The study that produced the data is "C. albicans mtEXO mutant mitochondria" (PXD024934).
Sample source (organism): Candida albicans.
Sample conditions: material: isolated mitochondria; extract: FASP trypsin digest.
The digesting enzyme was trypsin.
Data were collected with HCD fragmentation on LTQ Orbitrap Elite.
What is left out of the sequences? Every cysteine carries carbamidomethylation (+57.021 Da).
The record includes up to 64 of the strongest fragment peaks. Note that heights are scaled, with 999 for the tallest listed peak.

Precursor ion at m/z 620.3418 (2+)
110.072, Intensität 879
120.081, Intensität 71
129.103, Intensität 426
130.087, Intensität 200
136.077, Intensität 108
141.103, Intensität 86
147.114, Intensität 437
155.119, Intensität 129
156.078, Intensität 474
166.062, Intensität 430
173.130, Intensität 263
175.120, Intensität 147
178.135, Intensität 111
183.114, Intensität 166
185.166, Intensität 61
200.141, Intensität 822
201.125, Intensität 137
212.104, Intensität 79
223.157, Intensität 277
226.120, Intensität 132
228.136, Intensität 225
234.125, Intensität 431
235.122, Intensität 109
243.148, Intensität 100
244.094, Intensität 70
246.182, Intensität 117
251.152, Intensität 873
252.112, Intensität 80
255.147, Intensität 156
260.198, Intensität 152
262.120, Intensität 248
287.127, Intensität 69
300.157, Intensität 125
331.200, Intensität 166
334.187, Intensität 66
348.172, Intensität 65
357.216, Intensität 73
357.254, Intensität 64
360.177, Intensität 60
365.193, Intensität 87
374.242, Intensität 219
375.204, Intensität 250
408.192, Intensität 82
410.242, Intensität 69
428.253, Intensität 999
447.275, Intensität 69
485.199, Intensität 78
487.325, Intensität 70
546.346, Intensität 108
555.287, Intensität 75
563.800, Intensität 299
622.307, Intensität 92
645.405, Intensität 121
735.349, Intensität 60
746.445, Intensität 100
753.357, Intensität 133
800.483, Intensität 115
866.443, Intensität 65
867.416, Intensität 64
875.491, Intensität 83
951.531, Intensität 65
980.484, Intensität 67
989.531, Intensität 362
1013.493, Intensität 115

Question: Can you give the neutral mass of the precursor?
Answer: Multiplying (m/z − 1.00728) by 2 gives a neutral mass of 1238.669 Da.

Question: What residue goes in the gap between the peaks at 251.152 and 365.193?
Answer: The residue matching the gap of 114.041 is asparagine (N), residue mass 114.043.

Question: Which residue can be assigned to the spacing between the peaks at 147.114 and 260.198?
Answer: The match is leucine or isoleucine (L/I): gap 113.084, residue mass 113.084.

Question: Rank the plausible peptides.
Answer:
- LHNETSAINLK (prob. 99%)

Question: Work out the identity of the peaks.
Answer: 110.072 [H immonium], 129.103 [y1-H2O], 130.087 [y1-NH3], 147.114 [y1], 223.157 [a2], 251.152 [b2], 260.198 [y2], 348.172 [b3-NH3], 357.216 [y3-NH3], 365.193 [b3], 374.242 [y3], 487.325 [y4], 555.287 [y10-NH3 2+], 563.800 [y10 2+], 735.349 [b7-H2O], 746.445 [y7], 753.357 [b7], 866.443 [b8], 875.491 [y8], 980.484 [b9], 989.531 [y9]

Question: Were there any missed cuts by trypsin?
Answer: Missed sites: 0.

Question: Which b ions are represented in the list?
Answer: b2, b3, b7, b8 and b9.

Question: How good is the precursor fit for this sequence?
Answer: A theoretical m/z of 620.3382 puts the error at +5.8 ppm.

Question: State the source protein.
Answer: Uncharacterized protein (CAALFM_C203970WA, A0A1D8PH07), residues 103 to 113.